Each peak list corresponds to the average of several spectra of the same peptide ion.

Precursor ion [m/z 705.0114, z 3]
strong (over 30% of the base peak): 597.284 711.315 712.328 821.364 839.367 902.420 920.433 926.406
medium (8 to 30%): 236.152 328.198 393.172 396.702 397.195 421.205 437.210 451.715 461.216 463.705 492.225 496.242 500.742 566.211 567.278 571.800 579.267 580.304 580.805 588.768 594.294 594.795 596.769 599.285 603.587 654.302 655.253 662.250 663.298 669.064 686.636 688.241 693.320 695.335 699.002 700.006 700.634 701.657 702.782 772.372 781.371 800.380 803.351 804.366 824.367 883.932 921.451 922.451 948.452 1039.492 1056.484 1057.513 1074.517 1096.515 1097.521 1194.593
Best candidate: EPGIEHSAVPGLSQGSASFDK
Assignment confidence: 0.99
Other candidates: none
Modified residues: none | Calculated monoisotopic mass: 2112.0124 Da | Explained intensity: 70% | Cleavages seen: 12 of 20 | Residues the ladder does not order: E1-I4, E5-H6, S7-A8, S18-K21
Assigned peaks: {"496.242": "y4", "567.278": "y5", "654.302": "y6", "711.315": "y7", "839.367": "y8", "926.406": "y9", "463.705": "y9^2", "1039.492": "y10", "1096.515": "y11", "597.284": "y12^2", "397.195": "b4", "663.298": "b6", "821.364": "b8", "920.433": "b9", "1074.517": "b11", "594.294": "b12^2", "693.320": "y7-18", "588.768": "y12-17^2", "803.351": "b8-18", "902.420": "b9-18", "451.715": "b9-18^2", "1056.484": "b11-18", "800.380": "b17-18^2", "699.002": "precursor-18^3", "393.172": "internal SASF", "437.210": "internal GIEH", "594.795": "b12^2+i", "712.328": "y7+i", "804.366": "b8-18+i", "921.451": "b9+i", "1097.521": "y11+i"}

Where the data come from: organism=Zea mays. Fragmentation type: CID.